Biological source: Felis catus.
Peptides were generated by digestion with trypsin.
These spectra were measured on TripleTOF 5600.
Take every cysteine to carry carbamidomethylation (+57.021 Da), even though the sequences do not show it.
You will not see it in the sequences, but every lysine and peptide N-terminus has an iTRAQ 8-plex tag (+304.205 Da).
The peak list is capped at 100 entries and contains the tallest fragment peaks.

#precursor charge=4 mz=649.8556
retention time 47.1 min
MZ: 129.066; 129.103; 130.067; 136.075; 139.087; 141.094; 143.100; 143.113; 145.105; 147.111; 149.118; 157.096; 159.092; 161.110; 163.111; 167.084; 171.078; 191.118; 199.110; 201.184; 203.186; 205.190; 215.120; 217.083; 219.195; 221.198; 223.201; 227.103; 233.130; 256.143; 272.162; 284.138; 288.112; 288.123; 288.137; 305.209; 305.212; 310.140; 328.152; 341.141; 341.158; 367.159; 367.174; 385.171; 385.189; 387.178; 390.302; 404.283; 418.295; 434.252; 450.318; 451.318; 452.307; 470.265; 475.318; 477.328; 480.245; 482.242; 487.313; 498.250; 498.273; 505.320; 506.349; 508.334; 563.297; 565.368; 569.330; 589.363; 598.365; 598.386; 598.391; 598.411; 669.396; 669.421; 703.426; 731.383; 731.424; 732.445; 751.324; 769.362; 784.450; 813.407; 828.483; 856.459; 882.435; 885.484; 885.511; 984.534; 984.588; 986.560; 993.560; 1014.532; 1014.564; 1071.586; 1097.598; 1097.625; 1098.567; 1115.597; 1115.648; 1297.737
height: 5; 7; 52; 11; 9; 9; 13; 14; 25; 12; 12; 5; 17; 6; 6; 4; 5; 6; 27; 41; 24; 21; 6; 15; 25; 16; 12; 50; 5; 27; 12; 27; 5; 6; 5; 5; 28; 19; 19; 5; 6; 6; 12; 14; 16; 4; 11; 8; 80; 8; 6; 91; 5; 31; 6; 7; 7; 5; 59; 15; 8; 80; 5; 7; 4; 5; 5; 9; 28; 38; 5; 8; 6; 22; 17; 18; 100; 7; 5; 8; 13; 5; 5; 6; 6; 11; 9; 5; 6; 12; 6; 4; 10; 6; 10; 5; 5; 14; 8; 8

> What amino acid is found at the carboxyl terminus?
Lysine, written K.

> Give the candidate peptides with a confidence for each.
{"LSPEPWTPETGLVTDAFK": "confident"}

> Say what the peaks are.
451.32: y1, 598.39: y2, 669.42: y3, 784.45: y4, 885.51: y5, 418.30: b1, 505.32: b2, 731.42: b4, 828.48: b5, 1014.56: b6, 1115.60: b7, 434.25: y5-18^2, 569.33: y8-17^2, 487.31: b2-18, 1097.60: b7-18, 390.30: a1, 477.33: a2, 703.43: a4, 986.56: a6, 272.16: TGL internal, 310.14: TPE-18 internal, 328.15: TPE internal, 367.17: PWT-18 internal, 385.17: PETG internal, 385.19: PWT internal, 482.24: PWTP internal, 159.09: Imm-W, 305.21: whole tag

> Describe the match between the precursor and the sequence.
The computed m/z is 649.8584; the error is therefore -4.3 ppm.

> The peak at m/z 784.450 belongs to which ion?
m/z 784.450 is labelled y4, which refers to the last 4 residues (DAFK), charge 1+.